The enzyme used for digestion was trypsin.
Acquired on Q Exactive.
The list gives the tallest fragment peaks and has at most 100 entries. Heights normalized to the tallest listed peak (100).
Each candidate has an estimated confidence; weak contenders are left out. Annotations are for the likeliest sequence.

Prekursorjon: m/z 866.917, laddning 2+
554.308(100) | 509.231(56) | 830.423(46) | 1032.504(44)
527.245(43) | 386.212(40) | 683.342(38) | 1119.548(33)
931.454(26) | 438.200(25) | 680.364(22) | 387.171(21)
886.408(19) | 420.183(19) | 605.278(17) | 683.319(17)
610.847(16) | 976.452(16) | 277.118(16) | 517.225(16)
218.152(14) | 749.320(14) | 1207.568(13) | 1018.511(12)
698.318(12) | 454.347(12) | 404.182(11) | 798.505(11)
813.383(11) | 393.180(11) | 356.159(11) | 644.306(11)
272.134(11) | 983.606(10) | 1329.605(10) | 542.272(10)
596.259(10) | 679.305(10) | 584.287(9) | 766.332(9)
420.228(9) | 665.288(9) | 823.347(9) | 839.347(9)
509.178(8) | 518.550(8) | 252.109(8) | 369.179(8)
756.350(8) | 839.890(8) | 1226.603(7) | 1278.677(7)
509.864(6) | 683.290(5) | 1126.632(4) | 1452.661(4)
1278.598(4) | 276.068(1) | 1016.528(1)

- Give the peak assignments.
  y4 (386.212), y6 +PA (554.308), y7 +E (683.342), y8 +F (830.423), y9 +T (931.454), y10 +T (1032.504), y11 +S (1119.548), b4 (369.179), b6 +SA (527.245), y3-NH3 (272.134), y8-NH3 (813.383), b5-H2O (438.200), b6-H2O (509.231), b7-H2O (596.259), b8-H2O (683.290), b14-H2O (1329.605), internal-FE (277.118)

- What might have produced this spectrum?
  [Gln->pyro-Glu]-QVASSASSTTFEPAPGGR
Confidence: 0.99

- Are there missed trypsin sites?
  Missed sites: 0.

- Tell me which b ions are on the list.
  b4 and b6.

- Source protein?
  GTPase Der (CHLRE_03g172250v5, A0A2K3DX45), residues 942 to 959.